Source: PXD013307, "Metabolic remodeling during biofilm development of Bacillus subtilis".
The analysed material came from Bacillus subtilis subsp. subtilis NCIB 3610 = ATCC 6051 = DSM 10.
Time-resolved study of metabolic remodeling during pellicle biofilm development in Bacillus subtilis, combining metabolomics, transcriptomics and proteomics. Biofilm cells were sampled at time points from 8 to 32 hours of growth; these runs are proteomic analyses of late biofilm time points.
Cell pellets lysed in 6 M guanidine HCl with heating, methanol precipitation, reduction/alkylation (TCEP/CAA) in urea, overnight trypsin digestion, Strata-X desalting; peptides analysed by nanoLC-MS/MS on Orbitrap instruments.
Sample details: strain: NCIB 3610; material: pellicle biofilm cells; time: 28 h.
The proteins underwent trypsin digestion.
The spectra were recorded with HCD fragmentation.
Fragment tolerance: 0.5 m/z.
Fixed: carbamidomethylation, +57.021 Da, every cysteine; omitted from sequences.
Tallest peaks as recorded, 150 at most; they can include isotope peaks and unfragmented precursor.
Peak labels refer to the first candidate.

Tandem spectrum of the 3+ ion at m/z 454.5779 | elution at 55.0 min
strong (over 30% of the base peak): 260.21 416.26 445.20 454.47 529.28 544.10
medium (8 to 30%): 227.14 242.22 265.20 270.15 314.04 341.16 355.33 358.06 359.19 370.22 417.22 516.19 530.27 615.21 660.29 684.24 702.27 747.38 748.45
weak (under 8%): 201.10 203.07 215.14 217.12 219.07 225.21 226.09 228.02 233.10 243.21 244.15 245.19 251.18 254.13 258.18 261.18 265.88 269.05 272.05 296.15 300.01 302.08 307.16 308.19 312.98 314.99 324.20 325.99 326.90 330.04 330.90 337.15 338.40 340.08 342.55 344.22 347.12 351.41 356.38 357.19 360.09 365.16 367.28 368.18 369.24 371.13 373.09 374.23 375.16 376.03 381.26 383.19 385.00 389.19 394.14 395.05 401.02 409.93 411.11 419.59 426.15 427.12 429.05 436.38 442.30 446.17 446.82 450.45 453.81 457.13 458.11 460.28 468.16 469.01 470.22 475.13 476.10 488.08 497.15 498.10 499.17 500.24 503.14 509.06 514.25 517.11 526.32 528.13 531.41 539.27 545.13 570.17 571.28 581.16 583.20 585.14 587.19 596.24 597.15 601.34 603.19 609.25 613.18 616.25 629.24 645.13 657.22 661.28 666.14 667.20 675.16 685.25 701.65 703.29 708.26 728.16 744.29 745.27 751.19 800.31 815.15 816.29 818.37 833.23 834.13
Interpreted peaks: 416.26 y4, 529.28 y5, 260.21 y2, 445.20 b4, 544.10 b5, 747.38 y7, 314.04 b3, 660.29 y6, 684.24 b7-H2O, 615.21 b6, 530.27 y5 M+1, 702.27 b7, 359.19 y3, 748.45 y7 M+1, 341.16 y3-H2O, 265.20 y5(2+), 242.22 y2-H2O, 545.13 b5 M+1, 661.28 y6 M+1, 818.37 y8, 446.17 b4 M+1, 703.29 b7 M+1, 685.25 b7-H2O M+1, 616.25 b6 M+1, 360.09 y3 M+1
Assignment: SPEMVASMLGVLK - 99%
Modifications: none
Formula: C59H104N14O18S2
Calculated mass: 1360.7094 Da
Precursor mass error: +1.8 ppm
Cleavages seen: 9 of 12
Protein match: Dimodular nonribosomal peptide synthase (dhbF, P45745)
Residues: 518-530
Measured neutral mass: 1360.712 Da
Order not shown by the fragments: S1-E3, L12-K13